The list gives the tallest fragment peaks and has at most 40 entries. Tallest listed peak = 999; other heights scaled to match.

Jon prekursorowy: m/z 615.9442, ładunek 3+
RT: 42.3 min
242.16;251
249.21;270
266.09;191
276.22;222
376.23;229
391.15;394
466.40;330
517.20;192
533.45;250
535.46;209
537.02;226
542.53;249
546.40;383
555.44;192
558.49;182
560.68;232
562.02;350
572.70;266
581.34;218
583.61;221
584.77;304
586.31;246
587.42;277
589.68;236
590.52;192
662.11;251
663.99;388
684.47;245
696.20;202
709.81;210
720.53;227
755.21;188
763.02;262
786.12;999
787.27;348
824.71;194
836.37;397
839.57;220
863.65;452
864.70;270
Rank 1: C(pam)TDESWEHLQAVSNR 0.75
Identified fragments:
786.12	y13++
836.37	y14++ or b14++
391.15	b3
663.99	y11++
546.40	y5
376.23	y3
276.22	b2

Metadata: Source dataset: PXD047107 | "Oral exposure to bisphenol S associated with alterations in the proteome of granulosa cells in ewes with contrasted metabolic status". The specimen is from Ovis aries. The study examines how chronic oral bisphenol S exposure (0 or 50 µg/kg/day) affects the granulosa cell proteome of ewes on restricted or well-fed diets, in a 2x2 design with 4 pooled biological replicates per group. Sample conditions: strain: Ile-de-France; material: granulosa cells from preovulatory follicles; fraction: gel band 4. The peptides result from digestion with trypsin. The mass spectrometer used for acquisition was LTQ Orbitrap Velos. Low-resolution MS/MS; allow 0.5 m/z on fragment masses.